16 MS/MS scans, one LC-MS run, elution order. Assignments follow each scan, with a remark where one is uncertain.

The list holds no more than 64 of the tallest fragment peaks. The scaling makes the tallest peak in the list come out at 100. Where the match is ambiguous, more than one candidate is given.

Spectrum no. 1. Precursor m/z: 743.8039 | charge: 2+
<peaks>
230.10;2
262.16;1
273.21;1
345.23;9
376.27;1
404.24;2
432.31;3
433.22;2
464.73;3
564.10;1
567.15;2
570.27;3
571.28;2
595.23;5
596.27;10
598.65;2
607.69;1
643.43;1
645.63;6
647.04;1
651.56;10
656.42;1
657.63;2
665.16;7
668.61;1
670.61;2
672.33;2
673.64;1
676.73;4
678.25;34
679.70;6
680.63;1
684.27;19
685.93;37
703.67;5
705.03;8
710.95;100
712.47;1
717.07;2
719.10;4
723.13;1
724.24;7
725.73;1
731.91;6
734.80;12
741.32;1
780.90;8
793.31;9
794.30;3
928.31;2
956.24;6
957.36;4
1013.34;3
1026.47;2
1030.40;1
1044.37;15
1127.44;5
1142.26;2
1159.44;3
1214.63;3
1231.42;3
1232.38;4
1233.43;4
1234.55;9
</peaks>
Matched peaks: 596.27 = y(5), 1142.26 = y(9), 345.23 = b(1), 432.31 = b(2), 595.23 = b(3), 724.24 = b(4), 665.16 = y(6)-H3PO4, 1044.37 = y(9)-H3PO4, 793.31 = b(5)-H3PO4, 956.24 = b(6)-H3PO4, 1013.34 = b(7)-H3PO4, 1127.44 = b(8)-H3PO4, 1214.63 = b(9)-H3PO4, 734.80 = precursor-H2O^2
Proposed sequence: [+229.1629]-DSYES[+79.9663]YGNSR
Confidence in the match: very strong
Also possible: none in contention
Error: -2.9 ppm; Residues whose order the peaks leave open: Y6-R10

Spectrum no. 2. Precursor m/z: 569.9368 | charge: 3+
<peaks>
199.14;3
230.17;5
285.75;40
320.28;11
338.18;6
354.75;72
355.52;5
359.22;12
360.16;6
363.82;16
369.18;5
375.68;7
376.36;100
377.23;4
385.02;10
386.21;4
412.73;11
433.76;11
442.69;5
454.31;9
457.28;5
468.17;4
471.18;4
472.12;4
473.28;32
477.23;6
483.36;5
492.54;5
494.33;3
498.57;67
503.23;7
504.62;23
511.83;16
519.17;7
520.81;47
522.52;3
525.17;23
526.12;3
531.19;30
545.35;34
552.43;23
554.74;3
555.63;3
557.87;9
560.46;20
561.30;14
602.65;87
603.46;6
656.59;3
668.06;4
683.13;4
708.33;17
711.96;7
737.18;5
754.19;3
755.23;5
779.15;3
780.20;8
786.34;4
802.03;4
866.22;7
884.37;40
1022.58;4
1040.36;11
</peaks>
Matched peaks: 376.36 = y(1), 473.28 = y(2), 412.73 = y(5)^2, 468.17 = b(2), 755.23 = b(5), 884.37 = b(6), 442.69 = b(6)^2, 359.22 = y(1)-NH3, 552.43 = y(3)-H2O, 320.28 = y(4)-H3PO4^2, 363.82 = y(5)-H3PO4^2, 511.83 = y(7)-H2O^2, 457.28 = b(3)-H3PO4, 786.34 = b(6)-H3PO4, 433.76 = b(6)-H2O^2, 520.81 = y(7)^2 or b(8)-H3PO4^2, 1040.36 = y(7) or b(8)-H3PO4, 377.23 = y(1)+i
Proposed sequence: [+229.1629]-AS[+79.9663]SLSESS[+79.9663]PPK[+229.1629]
Confidence in the match: moderate
Also possible: [+229.1629]-ASSLS[+79.9663]ESS[+79.9663]PPK[+229.1629] - very weak; [+229.1629]-ASS[+79.9663]LSESS[+79.9663]PPK[+229.1629] - very weak
Species: Homo sapiens

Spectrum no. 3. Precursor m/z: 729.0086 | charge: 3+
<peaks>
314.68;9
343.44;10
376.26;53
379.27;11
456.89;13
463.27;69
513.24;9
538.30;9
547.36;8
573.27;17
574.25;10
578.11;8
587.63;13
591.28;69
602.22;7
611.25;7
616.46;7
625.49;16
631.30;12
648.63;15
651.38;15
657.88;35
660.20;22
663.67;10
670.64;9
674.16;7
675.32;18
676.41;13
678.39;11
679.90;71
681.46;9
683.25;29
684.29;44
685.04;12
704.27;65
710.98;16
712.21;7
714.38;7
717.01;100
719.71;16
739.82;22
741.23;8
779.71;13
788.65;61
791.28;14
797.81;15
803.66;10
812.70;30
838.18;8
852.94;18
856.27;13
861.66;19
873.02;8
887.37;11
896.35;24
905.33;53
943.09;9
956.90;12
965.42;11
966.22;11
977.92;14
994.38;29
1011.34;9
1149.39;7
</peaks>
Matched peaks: 376.26 = y(1), 463.27 = y(2), 591.28 = y(3), 704.27 = y(4), 547.36 = y(9)^2, 943.09 = y(15)^2, 1149.39 = b(8), 741.23 = b(12)^2, 797.81 = b(13)^2, 905.33 = b(15)^2, 714.38 = b(5)-H3PO4, 994.38 = b(7)-H3PO4, 660.20 = b(10)-H2O^2, 852.94 = b(14)-H2O^2, 856.27 = b(15)-H3PO4^2, 896.35 = b(15)-H2O^2
Proposed sequence: [+229.1629]-AQS[+79.9663]TDS[+79.9663]LGTSGSLQSK[+229.1629]
Confidence in the match: very weak
Also possible: [+229.1629]-AQS[+79.9663]TDSLGT[+79.9663]SGSLQSK[+229.1629] - very weak; [+229.1629]-AQSTDS[+79.9663]LGT[+79.9663]SGSLQSK[+229.1629] - very weak; [+229.1629]-AQST[+79.9663]DS[+79.9663]LGTSGSLQSK[+229.1629] - very weak

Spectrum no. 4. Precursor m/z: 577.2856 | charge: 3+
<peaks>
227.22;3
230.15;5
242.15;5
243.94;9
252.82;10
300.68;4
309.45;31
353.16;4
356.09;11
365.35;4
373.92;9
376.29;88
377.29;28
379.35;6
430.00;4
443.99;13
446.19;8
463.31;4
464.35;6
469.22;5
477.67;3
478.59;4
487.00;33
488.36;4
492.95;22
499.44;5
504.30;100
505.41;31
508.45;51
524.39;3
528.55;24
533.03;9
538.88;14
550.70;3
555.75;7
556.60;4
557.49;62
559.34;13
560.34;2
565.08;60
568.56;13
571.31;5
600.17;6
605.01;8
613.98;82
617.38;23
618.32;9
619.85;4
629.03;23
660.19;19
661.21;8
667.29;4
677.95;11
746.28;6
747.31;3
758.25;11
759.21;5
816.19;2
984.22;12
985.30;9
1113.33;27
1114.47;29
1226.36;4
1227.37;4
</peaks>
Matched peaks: 376.29 = y(1), 504.30 = y(2), 252.82 = y(2)^2, 617.38 = y(3), 309.45 = y(3)^2, 746.28 = y(4), 373.92 = y(4)^2, 487.00 = y(6)^2, 446.19 = b(2), 758.25 = b(4), 984.22 = b(6), 492.95 = b(6)^2, 1113.33 = b(7), 557.49 = b(7)^2, 1226.36 = b(8), 613.98 = b(8)^2, 677.95 = b(9)^2, 528.55 = y(7)-H3PO4^2, 660.19 = b(4)-H3PO4, 379.35 = b(5)-H3PO4^2, 443.99 = b(6)-H3PO4^2, 508.45 = b(7)-H3PO4^2, 565.08 = b(8)-H3PO4^2, 605.01 = b(8)-H2O^2, 629.03 = b(9)-H3PO4^2, 377.29 = y(1)+i, 505.41 = y(2)+i, 618.32 = y(3)+i, 661.21 = b(4)-H3PO4+i, 747.31 = y(4)+i, 759.21 = b(4)+i, 985.30 = b(6)+i
Proposed sequence: [+229.1629]-SEMT[+79.9663]PEELQK[+229.1629]
Confidence in the match: moderate
Also possible: [+229.1629]-S[+79.9663]EMTPEELQK[+229.1629] - very weak
Species: Homo sapiens

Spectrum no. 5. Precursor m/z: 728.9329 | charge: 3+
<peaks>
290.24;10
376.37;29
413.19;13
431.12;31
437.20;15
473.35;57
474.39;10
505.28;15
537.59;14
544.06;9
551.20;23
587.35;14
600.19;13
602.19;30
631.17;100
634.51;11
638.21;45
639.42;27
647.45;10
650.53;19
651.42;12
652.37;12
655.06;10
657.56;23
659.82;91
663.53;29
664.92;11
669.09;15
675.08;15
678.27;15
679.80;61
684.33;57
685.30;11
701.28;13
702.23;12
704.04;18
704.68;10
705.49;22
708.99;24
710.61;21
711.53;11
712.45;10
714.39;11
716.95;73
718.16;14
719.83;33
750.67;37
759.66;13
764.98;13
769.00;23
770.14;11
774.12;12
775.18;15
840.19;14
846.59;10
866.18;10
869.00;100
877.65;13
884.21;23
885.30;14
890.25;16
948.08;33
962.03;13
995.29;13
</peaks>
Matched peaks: 437.20 = y(3), 551.20 = y(4), 638.21 = y(5), 884.21 = y(7), 775.18 = b(4), 890.25 = b(5), 774.12 = b(10)^2, 948.08 = b(13)^2, 537.59 = b(7)-H3PO4^2, 602.19 = b(8)-H3PO4^2, 659.82 = b(9)-H3PO4^2, 769.00 = y(6) or b(11)-H3PO4^2, 885.30 = y(7)+i
Proposed sequence: [+229.1629]-DWEDDS[+79.9663]DEDMSNFDR
Confidence in the match: very strong
Also possible: none in contention
Error: -2.8 ppm; Species: Homo sapiens; Residues whose order the peaks leave open: D1-D4, S6-E8, D9-M10, D14-R15

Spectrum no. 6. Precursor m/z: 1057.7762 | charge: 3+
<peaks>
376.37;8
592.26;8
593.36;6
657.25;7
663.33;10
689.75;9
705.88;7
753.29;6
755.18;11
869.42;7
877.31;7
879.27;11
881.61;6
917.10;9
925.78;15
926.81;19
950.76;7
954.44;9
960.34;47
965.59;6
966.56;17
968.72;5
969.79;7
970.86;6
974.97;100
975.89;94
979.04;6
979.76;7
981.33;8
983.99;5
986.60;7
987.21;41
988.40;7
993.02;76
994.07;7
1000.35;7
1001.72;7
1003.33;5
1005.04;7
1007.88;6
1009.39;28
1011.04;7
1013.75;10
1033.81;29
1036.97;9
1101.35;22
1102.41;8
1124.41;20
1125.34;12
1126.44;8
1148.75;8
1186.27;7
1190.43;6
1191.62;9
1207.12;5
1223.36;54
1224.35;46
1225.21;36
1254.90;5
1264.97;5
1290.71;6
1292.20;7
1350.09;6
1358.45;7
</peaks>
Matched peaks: 376.37 = y(1), 592.26 = y(3), 663.33 = y(4), 879.27 = y(6), 755.18 = y(11)^2, 926.81 = y(14)^2, 974.97 = y(15)^2, 1124.41 = b(8), 1223.36 = b(9), 981.33 = b(15)^2, 1190.43 = b(19)^2, 1254.90 = b(20)^2, 705.88 = y(11)-H3PO4^2, 877.31 = y(14)-H3PO4^2, 925.78 = y(15)-H3PO4^2, 657.25 = b(4)-H2O, 1033.81 = b(17)-H3PO4^2, 1125.34 = b(8)+i, 1224.35 = b(9)+i
Proposed sequence: [+229.1629]-SDNENDGYVPDVEMS[+79.9663]DSESEASEK[+229.1629]
Confidence in the match: moderate
Also possible: [+229.1629]-SDNENDGYVPDVEMSDS[+79.9663]ESEASEK[+229.1629] - very weak; [+229.1629]-SDNENDGYVPDVEMSDSES[+79.9663]EASEK[+229.1629] - very weak
Species: Homo sapiens

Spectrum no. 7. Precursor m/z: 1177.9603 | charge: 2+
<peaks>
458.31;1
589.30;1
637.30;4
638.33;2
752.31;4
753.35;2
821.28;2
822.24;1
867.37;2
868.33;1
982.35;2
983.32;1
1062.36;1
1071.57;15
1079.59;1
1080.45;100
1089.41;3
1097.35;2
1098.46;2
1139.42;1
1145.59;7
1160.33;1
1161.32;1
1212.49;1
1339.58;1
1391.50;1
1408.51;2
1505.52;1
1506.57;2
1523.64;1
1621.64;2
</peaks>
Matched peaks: 637.30 = y(3), 867.37 = y(5), 982.35 = y(6), 1097.35 = y(7), 589.30 = b(3), 1080.45 = y(7)-NH3, 821.28 = b(5)-H3PO4, 1160.33 = b(8)-H3PO4, 638.33 = y(3)+i, 868.33 = y(5)+i, 983.32 = y(6)+i, 1098.46 = y(7)+i
Proposed sequence: [+229.1629]-VEMYS[+79.9663]GS[+79.9663]DDDDDFNK[+229.1629]
Confidence in the match: moderate
Also possible: [+229.1629]-VEMY[+79.9663]S[+79.9663]GSDDDDDFNK[+229.1629] - very weak; [+229.1629]-VEMY[+79.9663]SGS[+79.9663]DDDDDFNK[+229.1629] - very weak
Species: Homo sapiens

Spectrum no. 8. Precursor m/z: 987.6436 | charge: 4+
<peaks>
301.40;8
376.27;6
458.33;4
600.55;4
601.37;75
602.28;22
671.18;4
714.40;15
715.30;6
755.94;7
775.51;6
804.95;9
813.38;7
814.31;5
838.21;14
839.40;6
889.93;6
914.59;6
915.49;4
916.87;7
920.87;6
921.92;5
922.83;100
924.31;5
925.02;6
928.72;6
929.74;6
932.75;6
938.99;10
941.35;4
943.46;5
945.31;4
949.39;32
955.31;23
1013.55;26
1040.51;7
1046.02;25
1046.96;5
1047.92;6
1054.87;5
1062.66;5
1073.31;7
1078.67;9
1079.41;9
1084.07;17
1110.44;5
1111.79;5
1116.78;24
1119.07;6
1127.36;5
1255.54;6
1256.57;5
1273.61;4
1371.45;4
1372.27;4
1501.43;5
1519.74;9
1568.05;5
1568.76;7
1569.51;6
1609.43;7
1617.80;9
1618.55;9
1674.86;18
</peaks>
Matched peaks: 376.27 = y(1), 601.37 = y(3), 301.40 = y(3)^2, 714.40 = y(4), 920.87 = y(14)^2, 458.33 = b(2), 1371.45 = b(9), 1119.07 = b(16)^2, 1617.80 = b(25)^2, 1273.61 = b(9)-H3PO4, 1568.76 = b(25)-H3PO4^2, 602.28 = y(3)+i, 715.30 = y(4)+i, 1372.27 = b(9)+i
Proposed sequence: [+229.1629]-EVEEDS[+79.9663]EDEEM[+15.9949]SEDEEDDSS[+79.9663]GEEVVIPQK[+229.1629]
Confidence in the match: very weak
Also possible: [+229.1629]-EVEEDS[+79.9663]EDEEM[+15.9949]SEDEEDDS[+79.9663]SGEEVVIPQK[+229.1629] - very weak; [+229.1629]-EVEEDS[+79.9663]EDEEM[+15.9949]S[+79.9663]EDEEDDSSGEEVVIPQK[+229.1629] - very weak

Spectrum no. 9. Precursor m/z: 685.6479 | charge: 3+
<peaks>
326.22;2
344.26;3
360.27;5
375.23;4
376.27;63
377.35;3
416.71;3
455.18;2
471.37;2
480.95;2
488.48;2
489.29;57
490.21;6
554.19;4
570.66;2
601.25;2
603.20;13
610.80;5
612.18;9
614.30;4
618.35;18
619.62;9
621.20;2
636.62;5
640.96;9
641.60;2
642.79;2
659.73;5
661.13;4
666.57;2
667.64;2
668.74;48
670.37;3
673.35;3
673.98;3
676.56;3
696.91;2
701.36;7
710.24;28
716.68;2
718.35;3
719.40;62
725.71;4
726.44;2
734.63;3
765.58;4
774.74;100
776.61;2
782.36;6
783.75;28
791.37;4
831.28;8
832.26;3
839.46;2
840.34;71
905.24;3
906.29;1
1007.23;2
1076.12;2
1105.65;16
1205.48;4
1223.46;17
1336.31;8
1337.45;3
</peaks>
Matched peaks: 376.27 = y(1), 489.29 = y(2), 618.35 = y(3), 719.40 = y(4), 360.27 = y(4)^2, 416.71 = y(5)^2, 1007.23 = b(7), 1223.46 = b(9), 612.18 = b(9)^2, 1336.31 = b(10), 668.74 = b(10)^2, 783.75 = b(12)^2, 840.34 = b(13)^2, 701.36 = y(4)-H2O, 603.20 = b(9)-H2O^2, 619.62 = b(10)-H3PO4^2, 659.73 = b(10)-H2O^2, 670.37 = b(11)-H3PO4^2, 710.24 = b(11)-H2O^2, 774.74 = b(12)-H2O^2, 791.37 = b(13)-H3PO4^2, 831.28 = b(13)-H2O^2, 377.35 = y(1)+i, 490.21 = y(2)+i, 1337.45 = b(10)+i
Proposed sequence: [+229.1629]-SGSS[+79.9663]S[+79.9663]PDSEITELK[+229.1629]
Confidence in the match: very weak
Also possible: [+229.1629]-SGS[+79.9663]SS[+79.9663]PDSEITELK[+229.1629] - very weak; [+229.1629]-S[+79.9663]GSSS[+79.9663]PDSEITELK[+229.1629] - very weak; [+229.1629]-SGS[+79.9663]S[+79.9663]SPDSEITELK[+229.1629] - very weak
Species: Homo sapiens

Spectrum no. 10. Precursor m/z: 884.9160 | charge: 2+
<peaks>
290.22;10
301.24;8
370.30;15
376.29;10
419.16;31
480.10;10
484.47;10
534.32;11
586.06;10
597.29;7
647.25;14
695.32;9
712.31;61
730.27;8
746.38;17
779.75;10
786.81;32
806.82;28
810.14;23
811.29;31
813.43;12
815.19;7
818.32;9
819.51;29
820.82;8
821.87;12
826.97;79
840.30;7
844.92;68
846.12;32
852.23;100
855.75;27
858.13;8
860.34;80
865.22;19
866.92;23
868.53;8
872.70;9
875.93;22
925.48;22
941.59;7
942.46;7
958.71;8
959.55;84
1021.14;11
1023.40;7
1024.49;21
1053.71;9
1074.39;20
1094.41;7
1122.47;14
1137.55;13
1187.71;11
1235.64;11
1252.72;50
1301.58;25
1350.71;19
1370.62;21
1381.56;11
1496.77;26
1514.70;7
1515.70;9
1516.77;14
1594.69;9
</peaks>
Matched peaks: 290.22 = y(2), 419.16 = y(3), 534.32 = y(4), 647.25 = y(5), 746.38 = y(6), 959.55 = y(8), 1074.39 = y(9), 1187.71 = y(10), 1301.58 = y(11), 301.24 = b(1), 695.32 = b(4), 810.14 = b(5), 1023.40 = b(7), 1122.47 = b(8), 1235.64 = b(9), 1350.71 = b(10), 1594.69 = b(12), 941.59 = y(8)-H2O, 942.46 = y(8)-NH3, 1370.62 = y(12)-H3PO4, 370.30 = b(2)-H3PO4, 597.29 = b(4)-H3PO4, 712.31 = b(5)-H3PO4, 925.48 = b(7)-H3PO4, 1024.49 = b(8)-H3PO4, 1137.55 = b(9)-H3PO4, 1252.72 = b(10)-H3PO4, 1381.56 = b(11)-H3PO4, 1496.77 = b(12)-H3PO4, 1094.41 = a(8), 875.93 = precursor-H2O^2
Proposed sequence: [+229.1629]-AS[+79.9663]NIDNVVLDEDR
Confidence in the match: very strong
Also possible: none in contention
Error: -3.9 ppm; Species: Homo sapiens; Residues whose order the peaks leave open: N6-V7

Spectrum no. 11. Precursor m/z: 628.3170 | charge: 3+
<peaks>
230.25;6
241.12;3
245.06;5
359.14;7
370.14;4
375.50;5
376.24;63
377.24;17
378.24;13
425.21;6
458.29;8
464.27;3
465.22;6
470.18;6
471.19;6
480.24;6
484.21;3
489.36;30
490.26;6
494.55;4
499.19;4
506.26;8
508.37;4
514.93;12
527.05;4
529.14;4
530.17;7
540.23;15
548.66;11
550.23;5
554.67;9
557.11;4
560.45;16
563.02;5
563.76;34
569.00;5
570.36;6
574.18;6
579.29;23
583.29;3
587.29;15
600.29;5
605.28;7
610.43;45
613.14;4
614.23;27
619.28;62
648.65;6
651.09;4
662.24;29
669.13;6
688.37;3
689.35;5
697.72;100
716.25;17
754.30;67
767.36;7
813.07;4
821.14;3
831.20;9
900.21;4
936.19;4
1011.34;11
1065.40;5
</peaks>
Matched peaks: 376.24 = y(1), 489.36 = y(2), 560.45 = y(3), 1065.40 = b(7), 662.24 = b(9)^2, 697.72 = b(10)^2, 754.30 = b(11)^2, 484.21 = b(7)-H3PO4^2, 548.66 = b(8)-H3PO4^2, 377.24 = y(1)+i, 490.26 = y(2)+i
Proposed sequence: [+229.1629]-EPLT[+79.9663]ADEEEALK[+229.1629]
Confidence in the match: very strong
Also possible: none in contention
Error: -4.6 ppm; Species: Homo sapiens; Residues whose order the peaks leave open: E1-E7

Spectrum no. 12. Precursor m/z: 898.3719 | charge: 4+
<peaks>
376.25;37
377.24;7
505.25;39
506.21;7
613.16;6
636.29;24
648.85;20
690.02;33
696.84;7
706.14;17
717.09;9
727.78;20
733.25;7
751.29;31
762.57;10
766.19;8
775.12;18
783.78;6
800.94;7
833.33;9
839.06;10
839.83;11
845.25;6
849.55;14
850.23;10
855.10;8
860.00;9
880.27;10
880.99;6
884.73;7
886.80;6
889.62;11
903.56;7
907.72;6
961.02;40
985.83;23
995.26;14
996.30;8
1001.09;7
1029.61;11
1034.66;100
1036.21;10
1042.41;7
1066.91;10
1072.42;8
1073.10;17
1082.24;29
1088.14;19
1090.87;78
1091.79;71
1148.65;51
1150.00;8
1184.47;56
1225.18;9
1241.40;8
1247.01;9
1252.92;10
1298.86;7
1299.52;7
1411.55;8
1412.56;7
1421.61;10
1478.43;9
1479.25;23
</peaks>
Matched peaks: 376.25 = y(1), 505.25 = y(2), 636.29 = y(3), 751.29 = y(4), 880.27 = y(5), 995.26 = y(6), 762.57 = y(11)^2, 717.09 = b(10)^2, 961.02 = b(14)^2, 1034.66 = b(15)^2, 1090.87 = b(16)^2, 1148.65 = b(17)^2, 1184.47 = b(18)^2, 1241.40 = b(19)^2, 1478.43 = b(23)^2, 733.25 = y(4)-H2O, 850.23 = b(5)-H2O, 855.10 = b(13)-H3PO4^2, 985.83 = b(15)-H3PO4^2, 1042.41 = b(16)-H3PO4^2, 377.24 = y(1)+i, 506.21 = y(2)+i, 996.30 = y(6)+i
Proposed sequence: [+229.1629]-S[+79.9663]QLDDHPESDDEENFIDANDDEDMEK[+229.1629]
Confidence in the match: weak
Also possible: [+229.1629]-SQLDDHPES[+79.9663]DDEENFIDANDDEDMEK[+229.1629] - weak
Species: Homo sapiens

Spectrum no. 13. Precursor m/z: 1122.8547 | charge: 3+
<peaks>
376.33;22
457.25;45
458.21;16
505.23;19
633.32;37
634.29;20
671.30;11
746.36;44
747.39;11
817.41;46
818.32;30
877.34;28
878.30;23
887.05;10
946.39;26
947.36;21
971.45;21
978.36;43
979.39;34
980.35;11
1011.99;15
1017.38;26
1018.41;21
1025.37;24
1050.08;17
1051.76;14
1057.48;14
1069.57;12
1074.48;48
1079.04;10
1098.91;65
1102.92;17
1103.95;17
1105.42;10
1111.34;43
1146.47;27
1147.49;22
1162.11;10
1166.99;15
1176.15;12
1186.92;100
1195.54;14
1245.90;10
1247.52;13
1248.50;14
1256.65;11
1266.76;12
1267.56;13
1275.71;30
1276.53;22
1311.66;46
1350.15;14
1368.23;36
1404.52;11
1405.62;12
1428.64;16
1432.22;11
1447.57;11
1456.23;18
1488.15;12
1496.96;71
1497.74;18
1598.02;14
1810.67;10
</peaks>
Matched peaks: 376.33 = y(1), 505.23 = y(2), 633.32 = y(3), 746.36 = y(4), 817.41 = y(5), 946.39 = y(6), 1017.38 = y(7), 1247.52 = y(9), 1245.90 = y(19)^2, 457.25 = b(2), 877.34 = b(6), 978.36 = b(7), 1404.52 = b(11), 1057.48 = b(8)-H2O, 1162.11 = b(19)-H3PO4^2, 1111.34 = y(16)^2 or b(17)^2, 1275.71 = b(20)^2 or b(10), 458.21 = b(2)+i, 747.39 = y(4)+i, 818.32 = y(5)+i, 979.39 = b(7)+i, 1018.41 = y(7)+i, 1405.62 = b(11)+i
Proposed sequence: [+229.1629]-VQPPPETPAEEEM[+15.9949]ET[+79.9663]ETEAEALQEK[+229.1629]
Confidence in the match: weak
Also possible: [+229.1629]-VQPPPET[+79.9663]PAEEEM[+15.9949]ETETEAEALQEK[+229.1629] - very weak; [+229.1629]-VQPPPETPAEEEM[+15.9949]ETET[+79.9663]EAEALQEK[+229.1629] - very weak
Species: Homo sapiens

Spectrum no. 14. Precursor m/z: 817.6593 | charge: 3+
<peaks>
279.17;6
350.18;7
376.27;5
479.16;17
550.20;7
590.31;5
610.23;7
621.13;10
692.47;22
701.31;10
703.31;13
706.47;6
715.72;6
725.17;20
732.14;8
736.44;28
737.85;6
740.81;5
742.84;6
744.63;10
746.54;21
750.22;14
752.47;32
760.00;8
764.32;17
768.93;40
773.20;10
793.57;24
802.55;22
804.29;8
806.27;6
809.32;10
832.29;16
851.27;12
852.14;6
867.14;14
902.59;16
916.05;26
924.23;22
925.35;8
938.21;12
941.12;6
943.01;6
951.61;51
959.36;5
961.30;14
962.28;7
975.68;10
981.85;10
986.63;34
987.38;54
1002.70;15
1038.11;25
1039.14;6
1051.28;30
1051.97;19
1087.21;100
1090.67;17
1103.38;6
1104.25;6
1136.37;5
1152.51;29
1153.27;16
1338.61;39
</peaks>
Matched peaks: 279.17 = y(2), 350.18 = y(3), 479.16 = y(4), 550.20 = y(5), 621.13 = y(6), 750.22 = y(7), 1103.38 = y(10), 590.31 = b(3), 703.31 = b(4), 832.29 = b(5), 961.30 = b(6), 1090.67 = b(7), 851.27 = b(12)^2, 916.05 = b(13)^2, 951.61 = b(14)^2, 987.38 = b(15)^2, 1051.28 = b(16)^2, 1087.21 = b(17)^2, 1152.51 = b(18)^2, 732.14 = y(7)-H2O, 737.85 = b(11)-H3PO4^2, 802.55 = b(12)-H3PO4^2, 867.14 = b(13)-H3PO4^2, 902.59 = b(14)-H3PO4^2, 938.21 = b(15)-H3PO4^2, 1002.70 = b(16)-H3PO4^2, 1038.11 = b(17)-H3PO4^2, 962.28 = b(6)+i
Proposed sequence: [+229.1629]-SC[+57.0215]LLEEEEES[+79.9663]GEEAAEAME
Confidence in the match: strong
Also possible: none in contention
Error: -1.3 ppm; Species: Homo sapiens; Residues whose order the peaks leave open: S1-L3, S10-E12

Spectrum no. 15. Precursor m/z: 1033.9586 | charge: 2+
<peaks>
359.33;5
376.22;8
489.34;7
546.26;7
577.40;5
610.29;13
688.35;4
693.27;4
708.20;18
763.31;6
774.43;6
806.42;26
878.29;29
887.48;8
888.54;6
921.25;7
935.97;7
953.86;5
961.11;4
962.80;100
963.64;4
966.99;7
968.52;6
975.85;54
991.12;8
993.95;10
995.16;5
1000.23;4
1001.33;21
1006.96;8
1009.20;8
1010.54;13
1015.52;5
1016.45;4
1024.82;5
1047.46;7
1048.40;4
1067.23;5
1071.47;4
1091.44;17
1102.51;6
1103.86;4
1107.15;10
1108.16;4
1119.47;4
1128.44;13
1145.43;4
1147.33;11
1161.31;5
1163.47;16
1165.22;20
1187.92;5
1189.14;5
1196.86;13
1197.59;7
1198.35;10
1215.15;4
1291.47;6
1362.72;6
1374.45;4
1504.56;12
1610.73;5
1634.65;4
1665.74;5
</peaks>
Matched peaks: 546.26 = y(4), 693.27 = y(5), 806.42 = y(6), 921.25 = y(7), 577.40 = b(3), 763.31 = b(5), 878.29 = b(6), 1374.45 = b(10), 1634.65 = b(12), 1071.47 = y(8)-NH3, 1091.44 = y(9)-H3PO4, 708.20 = y(11)-H2O^2, 1610.73 = y(14)-H3PO4, 1128.44 = b(8)-H2O, 1163.47 = b(9)-H3PO4, 1665.74 = b(13)-H3PO4, 1024.82 = precursor-H2O^2
Proposed sequence: [+229.1629]-EFAGEDTS[+79.9663]DLFLEER
Confidence in the match: moderate
Also possible: [+229.1629]-EFAGEDT[+79.9663]SDLFLEER - very weak
Species: Homo sapiens

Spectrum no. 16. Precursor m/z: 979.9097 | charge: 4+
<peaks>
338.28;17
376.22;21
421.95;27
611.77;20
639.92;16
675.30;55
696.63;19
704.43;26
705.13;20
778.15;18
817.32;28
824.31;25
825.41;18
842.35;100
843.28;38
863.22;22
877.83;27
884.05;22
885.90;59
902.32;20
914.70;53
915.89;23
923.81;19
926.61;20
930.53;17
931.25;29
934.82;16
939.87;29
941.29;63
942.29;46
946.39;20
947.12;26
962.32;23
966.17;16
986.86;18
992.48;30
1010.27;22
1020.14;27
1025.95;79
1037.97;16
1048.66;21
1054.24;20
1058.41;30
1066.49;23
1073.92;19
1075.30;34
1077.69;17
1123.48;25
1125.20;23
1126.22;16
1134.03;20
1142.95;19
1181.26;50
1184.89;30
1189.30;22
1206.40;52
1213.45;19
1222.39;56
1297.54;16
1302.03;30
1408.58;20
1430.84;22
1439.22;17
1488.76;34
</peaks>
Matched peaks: 376.22 = y(1), 675.30 = y(4), 338.28 = y(4)^2, 842.35 = y(5), 941.29 = y(6), 1297.54 = y(10), 1073.92 = y(17)^2, 1181.26 = y(19)^2, 817.32 = b(5), 946.39 = b(6), 1075.30 = b(7), 1222.39 = b(8), 1408.58 = b(9), 1439.22 = b(22)^2, 1488.76 = b(23)^2, 824.31 = y(5)-H2O, 1206.40 = y(20)-H3PO4^2, 843.28 = y(5)+i, 942.29 = y(6)+i
Proposed sequence: [+229.1629]-TLEDEEEM[+15.9949]WFNTDEDDMEDGEAVVS[+79.9663]PSDK[+229.1629]
Confidence in the match: strong
Also possible: [+229.1629]-TLEDEEEMWFNTDEDDM[+15.9949]EDGEAVVS[+79.9663]PSDK[+229.1629] - very weak
Error: -1.5 ppm; Species: Homo sapiens; Residues whose order the peaks leave open: T1-E5, N11-T12, D13-D19, G20-A22, P26-D28

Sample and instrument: Sample organism: Homo sapiens. Conditions of this sample: strain: HEK293T; material: cells; extract: phosphopeptide enrichment (Fe-NTA); fraction: 2. The digesting enzyme was trypsin. Fragmentation was carried out by CID, with Orbitrap Fusion Lumos as the instrument. Fragment m/z values are accurate only to about 0.5.